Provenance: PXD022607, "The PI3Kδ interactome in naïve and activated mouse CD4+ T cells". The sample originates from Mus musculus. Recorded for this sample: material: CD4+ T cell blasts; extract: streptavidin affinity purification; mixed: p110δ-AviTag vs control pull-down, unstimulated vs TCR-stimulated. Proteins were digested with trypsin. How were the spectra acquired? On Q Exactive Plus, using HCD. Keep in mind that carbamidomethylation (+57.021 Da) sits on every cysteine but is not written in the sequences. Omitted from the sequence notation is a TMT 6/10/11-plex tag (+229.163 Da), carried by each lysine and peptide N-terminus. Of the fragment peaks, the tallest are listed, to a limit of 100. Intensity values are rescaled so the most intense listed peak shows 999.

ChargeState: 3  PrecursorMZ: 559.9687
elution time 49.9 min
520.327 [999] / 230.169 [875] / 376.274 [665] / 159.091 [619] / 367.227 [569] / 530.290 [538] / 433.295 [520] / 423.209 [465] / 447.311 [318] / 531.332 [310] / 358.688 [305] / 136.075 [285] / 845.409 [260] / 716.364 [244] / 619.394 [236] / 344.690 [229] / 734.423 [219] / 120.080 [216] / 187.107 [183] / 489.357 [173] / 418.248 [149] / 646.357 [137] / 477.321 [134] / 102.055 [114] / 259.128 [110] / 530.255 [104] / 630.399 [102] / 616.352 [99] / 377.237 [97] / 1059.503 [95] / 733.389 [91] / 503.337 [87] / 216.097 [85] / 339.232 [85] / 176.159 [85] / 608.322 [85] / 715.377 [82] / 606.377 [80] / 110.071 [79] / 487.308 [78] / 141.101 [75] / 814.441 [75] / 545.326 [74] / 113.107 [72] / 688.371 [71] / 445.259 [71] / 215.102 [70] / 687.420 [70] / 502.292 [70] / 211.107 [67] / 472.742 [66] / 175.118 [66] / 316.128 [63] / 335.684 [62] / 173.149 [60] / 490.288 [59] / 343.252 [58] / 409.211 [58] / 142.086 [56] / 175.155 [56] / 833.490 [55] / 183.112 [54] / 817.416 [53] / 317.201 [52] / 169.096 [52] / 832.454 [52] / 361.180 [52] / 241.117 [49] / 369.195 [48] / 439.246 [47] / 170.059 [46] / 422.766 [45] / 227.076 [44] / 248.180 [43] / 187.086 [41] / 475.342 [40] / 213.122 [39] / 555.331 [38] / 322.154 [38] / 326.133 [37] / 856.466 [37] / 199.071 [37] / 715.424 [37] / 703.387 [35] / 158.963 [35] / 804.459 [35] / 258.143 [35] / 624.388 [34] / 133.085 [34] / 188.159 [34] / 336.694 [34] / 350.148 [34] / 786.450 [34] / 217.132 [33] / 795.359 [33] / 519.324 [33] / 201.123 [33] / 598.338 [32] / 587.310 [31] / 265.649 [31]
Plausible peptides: {"HYWEVDVSGK": "near certain"}
PTMs: only the fixed ones; Chemical formula: C72[13C]8H118N16[15N]2O21; Precursor error: -5.1 ppm; Matched intensity: 61%; Cleavages seen: 9 of 9; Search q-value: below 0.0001; Measured neutral mass: 1676.884 Da; Residues the ladder does not order: none
Labelled peaks: 520.327 (y3), 230.169 (whole tag), 376.274 (y1), 159.091 (W immonium), 367.227 (b1), 530.290 (b2), 433.295 (y2), 423.209 (b4(2+)), 358.688 (b3(2+)), 136.075 (Y immonium), 845.409 (b4), 716.364 (b3), 619.394 (y4), 734.423 (y5), 187.107 (int. VS), 102.055 (E immonium), 530.255 (b6(2+)), 1059.503 (b6), 339.232 (a1), 110.071 (H immonium), 688.371 (a3), 215.102 (int. VD), 502.292 (a2), 472.742 (b5(2+)), 316.128 (int. WE), 833.490 (y6), 817.416 (a4), 169.096 (int. VS-H2O), 322.154 (int. YW-CO), 350.148 (int. YW), 265.649 (b2(2+))